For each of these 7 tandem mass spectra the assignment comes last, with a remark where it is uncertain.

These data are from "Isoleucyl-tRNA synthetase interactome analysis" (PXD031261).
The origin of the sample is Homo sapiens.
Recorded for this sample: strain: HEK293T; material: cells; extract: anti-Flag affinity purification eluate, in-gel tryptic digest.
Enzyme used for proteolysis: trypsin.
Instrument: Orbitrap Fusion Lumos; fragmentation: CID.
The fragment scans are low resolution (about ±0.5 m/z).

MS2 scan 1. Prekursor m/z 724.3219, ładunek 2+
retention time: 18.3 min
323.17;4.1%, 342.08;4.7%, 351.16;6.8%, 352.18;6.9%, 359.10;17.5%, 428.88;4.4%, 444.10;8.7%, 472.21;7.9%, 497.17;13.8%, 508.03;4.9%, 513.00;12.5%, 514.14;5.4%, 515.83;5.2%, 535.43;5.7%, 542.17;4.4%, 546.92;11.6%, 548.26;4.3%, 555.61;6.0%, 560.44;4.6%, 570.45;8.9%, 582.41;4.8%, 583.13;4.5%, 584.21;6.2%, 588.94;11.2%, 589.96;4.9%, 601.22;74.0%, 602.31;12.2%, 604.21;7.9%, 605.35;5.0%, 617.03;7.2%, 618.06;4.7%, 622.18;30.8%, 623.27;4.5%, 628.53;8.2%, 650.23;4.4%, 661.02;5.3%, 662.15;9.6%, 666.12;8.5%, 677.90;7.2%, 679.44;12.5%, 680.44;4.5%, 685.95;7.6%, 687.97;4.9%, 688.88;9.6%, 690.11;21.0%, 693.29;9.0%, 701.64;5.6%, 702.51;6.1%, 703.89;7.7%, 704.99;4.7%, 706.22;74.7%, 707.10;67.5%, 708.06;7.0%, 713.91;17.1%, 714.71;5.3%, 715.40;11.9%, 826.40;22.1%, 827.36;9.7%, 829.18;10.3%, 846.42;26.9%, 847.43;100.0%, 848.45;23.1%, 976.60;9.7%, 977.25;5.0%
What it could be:
1. DQDLEPGAPSM[+31.9898]GAK, 0.35
What each peak is:
ion	m/z
y9	847.43
b5	601.22
y6	622.18
y9 isotope	848.45
b8	826.40
b3	359.10
b5 isotope	602.31
precursor-18^2	715.40
y10	976.60
b8 isotope	827.36
y7	693.29
a4	444.10
b4	472.21
y6-18	604.21
b5-17	584.21
b3-17	342.08
y6 isotope	623.27
b5-18	583.13

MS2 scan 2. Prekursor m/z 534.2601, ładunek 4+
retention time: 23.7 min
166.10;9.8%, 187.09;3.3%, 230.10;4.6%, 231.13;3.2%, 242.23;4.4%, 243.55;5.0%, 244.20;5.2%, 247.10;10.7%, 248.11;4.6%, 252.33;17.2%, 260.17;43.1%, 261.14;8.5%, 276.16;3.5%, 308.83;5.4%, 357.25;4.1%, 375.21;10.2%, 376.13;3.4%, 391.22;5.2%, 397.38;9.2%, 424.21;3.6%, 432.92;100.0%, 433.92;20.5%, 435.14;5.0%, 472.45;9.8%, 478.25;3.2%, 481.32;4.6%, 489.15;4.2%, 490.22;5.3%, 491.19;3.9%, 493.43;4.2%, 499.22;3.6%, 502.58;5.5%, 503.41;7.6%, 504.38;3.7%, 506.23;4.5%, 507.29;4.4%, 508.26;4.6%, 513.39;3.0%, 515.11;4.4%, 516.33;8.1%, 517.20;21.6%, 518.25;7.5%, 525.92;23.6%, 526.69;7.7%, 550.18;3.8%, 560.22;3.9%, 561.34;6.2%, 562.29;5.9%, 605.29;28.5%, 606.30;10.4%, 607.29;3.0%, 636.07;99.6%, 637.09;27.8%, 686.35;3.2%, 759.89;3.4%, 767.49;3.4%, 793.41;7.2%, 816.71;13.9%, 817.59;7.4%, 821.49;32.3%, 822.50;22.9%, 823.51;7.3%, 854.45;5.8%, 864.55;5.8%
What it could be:
1. NSKHEELM[+15.9949]LGDPC[+47.9847]LKDLK, 0.85
Elemental formula: C88H148N24O33S2
Mass error: +1.4 ppm
Cleavages seen: 6 of 17
What each peak is:
ion	m/z
y7^2 or y11^3	432.92
b11^2	636.07
y2	260.17
b7-17	821.49
y4^2	252.33
b14^2	816.71
y3	375.21
y4	503.41
y7	864.55
y6	767.49
y3 isotope	376.13
b13^2	759.89

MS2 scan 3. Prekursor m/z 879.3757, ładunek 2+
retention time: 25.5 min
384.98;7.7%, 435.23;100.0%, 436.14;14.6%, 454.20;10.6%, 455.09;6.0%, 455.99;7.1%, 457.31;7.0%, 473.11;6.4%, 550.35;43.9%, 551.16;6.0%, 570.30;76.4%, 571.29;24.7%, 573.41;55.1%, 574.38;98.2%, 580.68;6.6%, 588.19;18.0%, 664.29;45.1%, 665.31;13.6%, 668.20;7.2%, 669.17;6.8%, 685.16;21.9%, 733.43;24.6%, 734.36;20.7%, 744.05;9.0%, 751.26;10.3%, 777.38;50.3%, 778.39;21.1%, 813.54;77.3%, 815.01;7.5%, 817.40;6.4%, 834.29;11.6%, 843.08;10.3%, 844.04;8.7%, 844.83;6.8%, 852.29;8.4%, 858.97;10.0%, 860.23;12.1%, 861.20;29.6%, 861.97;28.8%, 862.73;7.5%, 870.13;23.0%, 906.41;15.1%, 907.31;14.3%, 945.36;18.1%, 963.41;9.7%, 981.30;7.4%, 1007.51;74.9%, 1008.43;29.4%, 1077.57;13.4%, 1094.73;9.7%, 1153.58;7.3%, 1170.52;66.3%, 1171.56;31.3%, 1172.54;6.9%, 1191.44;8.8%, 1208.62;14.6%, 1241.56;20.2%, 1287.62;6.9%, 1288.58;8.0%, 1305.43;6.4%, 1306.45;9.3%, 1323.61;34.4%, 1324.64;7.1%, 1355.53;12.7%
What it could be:
1. EIC[+57.0215]NAYTELNDPM[+31.9898]R, 0.85
Elemental formula: C71H112N20O28S2
Mass error: -1.6 ppm
Cleavages seen: 10 of 13
What each peak is:
ion	m/z
y3	435.23
b5-18	570.30
y8	1007.51
y9	1170.52
y6	777.38
y5	664.29
y4	550.35
b11	1323.61
y9 isotope	1171.56
y8 isotope	1008.43
b6-18	733.43
y6 isotope	778.39
y10	1241.56
b5	588.19
y7	906.41
y3 isotope	436.14
b10	1208.62
y5 isotope	665.31
b9-17	1077.57
y11	1355.53
b7-18	834.29
y7^2	454.20
b6	751.26
b8-18	963.41
b11-17	1306.45
b10-17	1191.44
b7	852.29
y13^2	815.01
b8	981.30
y9-17	1153.58
b11 isotope	1324.64
b11-18	1305.43
y4 isotope	551.16

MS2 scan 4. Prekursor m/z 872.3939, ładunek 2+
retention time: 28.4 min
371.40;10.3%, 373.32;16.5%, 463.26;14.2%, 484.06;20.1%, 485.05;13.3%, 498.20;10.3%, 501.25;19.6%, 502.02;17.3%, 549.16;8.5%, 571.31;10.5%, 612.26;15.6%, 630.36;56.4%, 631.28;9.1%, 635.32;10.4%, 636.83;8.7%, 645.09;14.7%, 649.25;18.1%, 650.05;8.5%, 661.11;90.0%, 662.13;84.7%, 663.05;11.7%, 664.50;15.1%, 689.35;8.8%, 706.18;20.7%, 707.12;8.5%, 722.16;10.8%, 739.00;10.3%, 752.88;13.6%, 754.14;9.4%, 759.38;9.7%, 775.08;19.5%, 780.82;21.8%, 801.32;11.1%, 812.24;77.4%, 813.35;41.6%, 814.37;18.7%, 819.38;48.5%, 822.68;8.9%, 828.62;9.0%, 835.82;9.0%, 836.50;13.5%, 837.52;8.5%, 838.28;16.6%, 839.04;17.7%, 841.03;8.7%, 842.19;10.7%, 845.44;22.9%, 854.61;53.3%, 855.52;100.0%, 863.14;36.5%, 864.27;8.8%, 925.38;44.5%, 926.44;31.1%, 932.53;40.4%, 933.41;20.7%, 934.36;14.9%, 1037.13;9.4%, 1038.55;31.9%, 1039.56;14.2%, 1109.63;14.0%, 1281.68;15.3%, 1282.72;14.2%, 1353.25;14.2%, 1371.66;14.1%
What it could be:
1. M[+31.9898]IDAGDALIYM[+15.9949]EPEK, 0.85
Elemental formula: C74H118N16O28S2
Mass error: -0.6 ppm
Cleavages seen: 7 of 14
What each peak is:
ion	m/z
y6	812.24
b8	819.38
y7	925.38
y6 isotope	813.35
b9	932.53
precursor-18^2	863.14
y8	1038.55
y7 isotope	926.44
b7	706.18
b9 isotope	933.41
y5	649.25
y3	373.32
y11	1281.68
y8 isotope	1039.56
b4 or y7^2	463.26
y11 isotope	1282.72
b12	1371.66
y9	1109.63
b8-18	801.32
b6	635.32
y5 isotope	650.05
b7 isotope	707.12

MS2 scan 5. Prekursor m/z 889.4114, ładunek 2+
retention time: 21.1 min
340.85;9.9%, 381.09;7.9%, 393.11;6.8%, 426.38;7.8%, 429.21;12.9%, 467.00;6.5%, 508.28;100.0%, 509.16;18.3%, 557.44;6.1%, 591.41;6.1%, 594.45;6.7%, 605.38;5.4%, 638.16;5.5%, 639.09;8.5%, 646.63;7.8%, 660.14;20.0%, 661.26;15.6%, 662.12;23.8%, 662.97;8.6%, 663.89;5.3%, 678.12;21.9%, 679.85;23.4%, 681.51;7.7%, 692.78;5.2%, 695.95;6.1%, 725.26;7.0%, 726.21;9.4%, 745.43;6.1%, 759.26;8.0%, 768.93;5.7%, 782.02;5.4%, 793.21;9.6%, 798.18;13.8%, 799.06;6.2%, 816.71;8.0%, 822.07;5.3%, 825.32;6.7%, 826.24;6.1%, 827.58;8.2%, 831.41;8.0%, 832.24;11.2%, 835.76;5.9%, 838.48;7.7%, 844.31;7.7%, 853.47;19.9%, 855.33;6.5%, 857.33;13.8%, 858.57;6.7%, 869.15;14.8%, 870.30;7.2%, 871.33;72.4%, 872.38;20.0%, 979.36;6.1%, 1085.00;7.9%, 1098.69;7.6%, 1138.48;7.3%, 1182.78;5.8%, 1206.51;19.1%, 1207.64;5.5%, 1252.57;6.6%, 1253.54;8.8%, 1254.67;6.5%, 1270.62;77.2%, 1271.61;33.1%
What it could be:
1. NSKHEELM[+15.9949]LGDPC[+47.9847]LK, 0.85
Elemental formula: C72H120N20O28S2
Mass error: +3.4 ppm
Cleavages seen: 6 of 14
What each peak is:
ion	m/z
y4	508.28
b11	1270.62
b11 isotope	1271.61
y6-18	662.12
y4 isotope	509.16
y14^2	832.24
y7	793.21
b11-17	1253.54
y6-18 isotope	662.97
b7	838.48
b10-17	1138.48
b6	725.26
y3-18	393.11
b11-18	1252.57
b11-17 isotope	1254.67
b4	467.00

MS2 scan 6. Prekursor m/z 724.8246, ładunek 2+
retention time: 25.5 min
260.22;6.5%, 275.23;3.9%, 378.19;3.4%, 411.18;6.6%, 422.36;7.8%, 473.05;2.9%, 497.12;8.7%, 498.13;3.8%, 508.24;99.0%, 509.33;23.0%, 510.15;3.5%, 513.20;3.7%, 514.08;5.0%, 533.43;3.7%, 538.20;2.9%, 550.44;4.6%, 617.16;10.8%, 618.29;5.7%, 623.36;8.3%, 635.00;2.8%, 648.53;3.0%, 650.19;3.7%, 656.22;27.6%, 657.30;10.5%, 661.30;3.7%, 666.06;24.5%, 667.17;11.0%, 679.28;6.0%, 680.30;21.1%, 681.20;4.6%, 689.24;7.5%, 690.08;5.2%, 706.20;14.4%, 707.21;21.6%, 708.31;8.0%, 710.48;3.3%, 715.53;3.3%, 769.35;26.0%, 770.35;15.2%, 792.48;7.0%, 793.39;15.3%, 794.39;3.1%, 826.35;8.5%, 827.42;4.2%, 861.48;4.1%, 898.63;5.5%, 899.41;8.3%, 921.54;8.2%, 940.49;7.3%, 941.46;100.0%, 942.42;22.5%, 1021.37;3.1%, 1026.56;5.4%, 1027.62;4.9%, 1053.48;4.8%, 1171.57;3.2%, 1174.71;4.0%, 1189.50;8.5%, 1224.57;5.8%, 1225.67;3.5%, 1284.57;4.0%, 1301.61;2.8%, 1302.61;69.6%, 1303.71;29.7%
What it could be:
1. HEELM[+15.9949]LGDPC[+47.9847]LK, 0.90
Elemental formula: C59H97N15O23S2
Mass error: +1.6 ppm
Cleavages seen: 9 of 11
What each peak is:
ion	m/z
b8	941.46
y4	508.24
b11	1302.61
b11 isotope	1303.71
b5	656.22
b6	769.35
b8 isotope	942.42
y6	680.30
y7	793.39
b6 isotope	770.35
b5 isotope	657.30
b10	1189.50
b7	826.35
y5	623.36
y8	940.49
y3	411.18
y2	260.22
y9	1053.48
y6 isotope	681.20
b7 isotope	827.42
b11-18	1284.57
b3-18	378.19
b10-18	1171.57
y7 isotope	794.39

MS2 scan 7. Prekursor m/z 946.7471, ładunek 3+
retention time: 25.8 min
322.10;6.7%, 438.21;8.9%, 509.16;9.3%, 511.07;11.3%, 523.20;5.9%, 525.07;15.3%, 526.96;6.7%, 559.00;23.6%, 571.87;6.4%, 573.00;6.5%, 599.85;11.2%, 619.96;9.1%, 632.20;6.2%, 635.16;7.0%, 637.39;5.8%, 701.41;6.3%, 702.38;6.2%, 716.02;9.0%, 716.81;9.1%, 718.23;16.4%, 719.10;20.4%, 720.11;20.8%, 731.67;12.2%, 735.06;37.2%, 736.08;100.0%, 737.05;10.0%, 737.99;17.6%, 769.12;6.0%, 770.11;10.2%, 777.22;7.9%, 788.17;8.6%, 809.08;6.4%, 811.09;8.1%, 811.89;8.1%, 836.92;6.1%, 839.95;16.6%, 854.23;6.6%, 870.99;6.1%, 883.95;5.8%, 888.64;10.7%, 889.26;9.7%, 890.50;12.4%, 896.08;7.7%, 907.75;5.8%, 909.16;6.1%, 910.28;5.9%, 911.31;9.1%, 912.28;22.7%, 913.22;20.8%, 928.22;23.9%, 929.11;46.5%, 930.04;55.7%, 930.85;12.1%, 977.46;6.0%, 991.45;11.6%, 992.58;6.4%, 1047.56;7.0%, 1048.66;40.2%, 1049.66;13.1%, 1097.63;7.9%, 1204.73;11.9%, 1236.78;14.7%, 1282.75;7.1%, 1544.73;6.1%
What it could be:
1. DGQPC[+47.9847]M[+15.9949]DHDRQTGEGVGPQEYTLLK, 0.35
What each peak is:
ion	m/z
y9	1048.66
b20^3	735.06
y9^2	525.07
y9 isotope	1049.66
y11	1204.73
y8	991.45
y16^2	888.64
b12-18^2	716.02
b16^2	896.08
y8 isotope	992.58
y5	637.39